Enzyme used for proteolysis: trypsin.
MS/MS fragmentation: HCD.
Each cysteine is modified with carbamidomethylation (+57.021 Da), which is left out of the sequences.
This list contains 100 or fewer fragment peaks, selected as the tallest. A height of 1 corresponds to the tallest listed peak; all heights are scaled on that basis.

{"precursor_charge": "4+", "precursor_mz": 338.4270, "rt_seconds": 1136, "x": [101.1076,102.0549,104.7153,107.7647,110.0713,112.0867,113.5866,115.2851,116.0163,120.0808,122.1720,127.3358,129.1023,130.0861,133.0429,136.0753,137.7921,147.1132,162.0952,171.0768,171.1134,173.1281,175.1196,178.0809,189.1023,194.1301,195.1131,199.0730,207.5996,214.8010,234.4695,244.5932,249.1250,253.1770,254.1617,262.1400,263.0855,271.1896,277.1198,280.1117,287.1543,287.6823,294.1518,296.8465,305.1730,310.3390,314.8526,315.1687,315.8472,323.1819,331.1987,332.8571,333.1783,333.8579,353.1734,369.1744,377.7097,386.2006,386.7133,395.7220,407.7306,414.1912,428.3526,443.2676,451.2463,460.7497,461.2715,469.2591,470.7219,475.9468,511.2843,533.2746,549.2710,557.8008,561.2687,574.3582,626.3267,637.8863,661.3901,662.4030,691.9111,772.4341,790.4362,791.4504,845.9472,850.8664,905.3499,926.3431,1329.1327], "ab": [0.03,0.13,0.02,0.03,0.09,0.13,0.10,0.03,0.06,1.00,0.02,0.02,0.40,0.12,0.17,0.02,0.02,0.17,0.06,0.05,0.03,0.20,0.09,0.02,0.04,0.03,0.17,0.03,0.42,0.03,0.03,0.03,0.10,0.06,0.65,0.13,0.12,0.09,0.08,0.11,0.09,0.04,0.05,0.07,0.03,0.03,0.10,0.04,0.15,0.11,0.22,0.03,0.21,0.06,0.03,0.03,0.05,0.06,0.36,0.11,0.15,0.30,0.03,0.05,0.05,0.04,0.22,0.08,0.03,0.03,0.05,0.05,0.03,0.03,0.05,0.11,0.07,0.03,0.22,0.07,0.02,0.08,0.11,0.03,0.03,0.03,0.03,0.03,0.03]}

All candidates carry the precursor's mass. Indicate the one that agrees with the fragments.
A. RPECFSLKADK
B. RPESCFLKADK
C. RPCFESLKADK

C, sequence RPCFESLKADK. Series b and y, matched ions: 10 for A, 8 for B and 16 for C.

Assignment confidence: firm
Assigned peaks: 101.1076 (immonium K) | 102.0549 (immonium E) | 112.0867 (immonium R-NH3) | 120.0808 (immonium F) | 129.1023 (y1-H2O) | 130.0861 (y1-NH3) | 133.0429 (immonium C(cam)) | 147.1132 (y1) | 207.5996 (b3(2+)) | 249.1250 (int FE-CO) | 254.1617 (b2) | 262.1400 (y2) | 277.1198 (int FE) | 287.6823 (y5(2+)) | 315.1687 (y3-H2O) | 331.1987 (y6(2+)) | 333.1783 (y3) | 386.2006 (a3) | 386.7133 (y7-H2O(2+)) | 395.7220 (y7(2+)) | 414.1912 (b3) | 443.2676 (y4-H2O) | 461.2715 (y4) | 469.2591 (y8(2+)) | 549.2710 (y9(2+)) | 561.2687 (b4) | 574.3582 (y5) | 661.3901 (y6) | 790.4362 (y7)